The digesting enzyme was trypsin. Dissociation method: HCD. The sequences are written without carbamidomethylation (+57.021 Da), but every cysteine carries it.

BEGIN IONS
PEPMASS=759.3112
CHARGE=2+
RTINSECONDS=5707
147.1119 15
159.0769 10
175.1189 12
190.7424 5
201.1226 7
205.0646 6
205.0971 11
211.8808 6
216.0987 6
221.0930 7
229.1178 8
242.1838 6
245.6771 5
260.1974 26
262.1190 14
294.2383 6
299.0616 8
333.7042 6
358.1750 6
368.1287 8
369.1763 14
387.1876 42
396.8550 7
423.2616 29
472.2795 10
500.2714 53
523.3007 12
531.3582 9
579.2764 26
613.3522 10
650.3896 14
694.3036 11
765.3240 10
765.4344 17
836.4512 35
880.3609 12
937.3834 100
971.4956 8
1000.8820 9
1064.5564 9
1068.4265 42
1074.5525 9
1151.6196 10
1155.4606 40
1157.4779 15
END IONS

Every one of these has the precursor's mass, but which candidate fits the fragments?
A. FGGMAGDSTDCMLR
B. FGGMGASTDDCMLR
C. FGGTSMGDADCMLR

Answer: C
Matched b and y fragment ions: 5 for A, 6 for B and 9 for C.

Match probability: 0.99
Annotation:
ion	m/z
y1	175.1189
b2	205.0971
internal-GGT	216.0987
b3	262.1190
y4	579.2764
y5	694.3036
y7	880.3609
y8	937.3834
y9	1068.4265
y10	1155.4606